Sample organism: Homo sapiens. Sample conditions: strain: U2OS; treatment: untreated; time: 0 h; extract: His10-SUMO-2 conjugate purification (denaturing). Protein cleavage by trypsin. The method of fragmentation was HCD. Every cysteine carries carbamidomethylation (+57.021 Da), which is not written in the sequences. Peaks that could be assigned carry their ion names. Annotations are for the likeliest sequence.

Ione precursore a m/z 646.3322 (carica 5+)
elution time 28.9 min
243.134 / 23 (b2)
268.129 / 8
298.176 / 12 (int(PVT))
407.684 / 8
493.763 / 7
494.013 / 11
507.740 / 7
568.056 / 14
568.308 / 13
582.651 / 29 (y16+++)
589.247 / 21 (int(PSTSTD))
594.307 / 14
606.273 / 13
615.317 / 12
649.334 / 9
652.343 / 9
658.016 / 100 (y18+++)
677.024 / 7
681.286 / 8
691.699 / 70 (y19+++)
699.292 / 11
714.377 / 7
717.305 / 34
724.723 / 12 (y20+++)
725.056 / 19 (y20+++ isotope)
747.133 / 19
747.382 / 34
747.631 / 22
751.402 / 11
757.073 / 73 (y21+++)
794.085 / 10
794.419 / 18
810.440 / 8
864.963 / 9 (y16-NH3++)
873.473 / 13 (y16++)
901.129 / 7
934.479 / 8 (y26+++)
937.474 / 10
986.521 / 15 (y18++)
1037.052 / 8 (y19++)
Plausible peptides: {"LEPSTSTDQPVTPEPTSQATRGRTNRSSVK": "low, 60%"}